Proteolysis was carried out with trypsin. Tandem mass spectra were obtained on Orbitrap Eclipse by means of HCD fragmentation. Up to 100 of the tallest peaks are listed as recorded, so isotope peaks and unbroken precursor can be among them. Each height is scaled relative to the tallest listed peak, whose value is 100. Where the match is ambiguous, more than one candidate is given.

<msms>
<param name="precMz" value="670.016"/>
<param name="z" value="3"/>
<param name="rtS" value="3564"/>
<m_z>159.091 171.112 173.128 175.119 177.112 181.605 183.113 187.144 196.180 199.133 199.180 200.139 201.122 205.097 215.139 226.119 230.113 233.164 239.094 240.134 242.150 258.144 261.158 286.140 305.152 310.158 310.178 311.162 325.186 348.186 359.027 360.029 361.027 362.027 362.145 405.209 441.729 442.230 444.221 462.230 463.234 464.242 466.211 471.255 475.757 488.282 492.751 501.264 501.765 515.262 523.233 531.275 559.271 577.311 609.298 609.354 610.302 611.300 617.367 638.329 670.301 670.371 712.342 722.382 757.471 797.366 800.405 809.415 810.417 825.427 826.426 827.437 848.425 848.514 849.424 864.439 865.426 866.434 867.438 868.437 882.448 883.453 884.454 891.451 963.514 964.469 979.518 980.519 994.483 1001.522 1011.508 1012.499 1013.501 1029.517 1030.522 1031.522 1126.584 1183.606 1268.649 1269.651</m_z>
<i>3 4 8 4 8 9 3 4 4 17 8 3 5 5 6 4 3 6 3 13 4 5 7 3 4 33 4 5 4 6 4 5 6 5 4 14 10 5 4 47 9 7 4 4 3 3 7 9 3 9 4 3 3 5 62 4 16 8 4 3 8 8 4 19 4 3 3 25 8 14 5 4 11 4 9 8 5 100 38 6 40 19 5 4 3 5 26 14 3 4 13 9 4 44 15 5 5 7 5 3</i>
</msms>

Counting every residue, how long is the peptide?
The peptide is 17 residues long.

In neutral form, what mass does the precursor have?
Take the m/z, subtract 1.00728, multiply what remains by 3, and you get 2007.026 Da.

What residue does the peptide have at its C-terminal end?
Lysine, i.e. K.

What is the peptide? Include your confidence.
LTQQK[+226.0776]GFLGSLFGGSNK
Est. probability: 90%

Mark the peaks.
[(866.434, "y9"), (609.298, "y6"), (462.230, "y5"), (1029.517, "b7"), (882.448, "b6"), (867.438, "y9 isotope"), (979.518, "y10"), (809.415, "y8"), (883.453, "b6 isotope"), (722.382, "y7"), (610.302, "y6 isotope"), (1030.522, "b7 isotope"), (405.209, "y4"), (825.427, "b5"), (980.519, "y10 isotope"), (240.134, "internal LGS-H2O"), (1011.508, "b7-H2O"), (848.425, "y9-H2O"), (441.729, "b6^2"), (849.424, "y9-H2O isotope"), (463.234, "y5 isotope"), (515.262, "b7^2"), (1012.499, "b7-NH3"), (173.128, "internal SL-CO"), (864.439, "b6-H2O"), (611.300, "internal QQK[+226.0776]"), (810.417, "y8 isotope"), (261.158, "y2"), (1183.606, "y12"), (215.139, "b2"), (868.437, "y9 2nd isotope"), (348.186, "y3"), (884.454, "b6 2nd isotope"), (201.122, "internal SL"), (442.230, "b6^2 isotope"), (1268.649, "b10-H2O"), (258.144, "internal LGS"), (205.097, "internal GF"), (1031.522, "b7 2nd isotope"), (1126.584, "y11"), (865.426, "b6-NH3"), (826.426, "b5 isotope"), (187.144, "a2"), (712.342, "internal TQQK[+226.0776]"), (171.112, "internal LG"), (444.221, "y5-H2O"), (325.186, "b3-H2O"), (305.152, "y6^2"), (1013.501, "b7-NH3 isotope"), (1001.522, "a7"), (471.255, "b4"), (183.113, "internal SL-H2O"), (1269.651, "b10-H2O isotope"), (559.271, "internal K[+226.0776]GF"), (230.113, "internal TQ")]